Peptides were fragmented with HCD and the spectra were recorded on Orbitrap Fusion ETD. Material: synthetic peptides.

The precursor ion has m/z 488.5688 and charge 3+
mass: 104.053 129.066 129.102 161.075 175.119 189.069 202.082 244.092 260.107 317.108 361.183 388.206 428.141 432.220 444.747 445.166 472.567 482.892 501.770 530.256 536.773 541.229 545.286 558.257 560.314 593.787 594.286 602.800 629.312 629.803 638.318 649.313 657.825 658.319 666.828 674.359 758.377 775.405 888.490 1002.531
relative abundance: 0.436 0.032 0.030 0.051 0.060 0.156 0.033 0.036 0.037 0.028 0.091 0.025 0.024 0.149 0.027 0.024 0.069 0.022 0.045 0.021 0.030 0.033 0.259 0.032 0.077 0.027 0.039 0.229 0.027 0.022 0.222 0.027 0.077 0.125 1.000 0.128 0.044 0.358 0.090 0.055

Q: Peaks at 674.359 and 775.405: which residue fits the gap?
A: Here the gap is 101.046, a match for threonine (T) with its residue mass of 101.048.

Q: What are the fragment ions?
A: Imm-M at 104.053; int(GA) at 129.066; a2 at 161.075; y1 at 175.119; b2 at 189.069; int(SN) at 202.082; int(GAD) at 244.092; b3 at 260.107; int(DSN) at 317.108; y3 at 361.183; y7 2+ at 388.206; y4 at 432.220; y8 2+ at 444.747; precursor-NH3 3+ at 482.892; y9 2+ at 501.770; y10-NH3 2+ at 536.773; y10 2+ at 545.286; y5 at 560.314; y11-NH3 2+ at 594.286; y11 2+ at 602.800; y12-H2O 2+ at 629.312; y12-NH3 2+ at 629.803; y12 2+ at 638.318; y13-H2O 2+ at 657.825; y13-NH3 2+ at 658.319; y13 2+ at 666.828; y6 at 674.359; y7-NH3 at 758.377; y7 at 775.405; y8 at 888.490; y9 at 1002.531

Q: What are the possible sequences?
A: MGADSNITNKAGER, probability 99%

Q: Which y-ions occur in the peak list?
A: y1, y3, y4, y5, y6, y7, y8, y9, y10, y11, y12 and y13.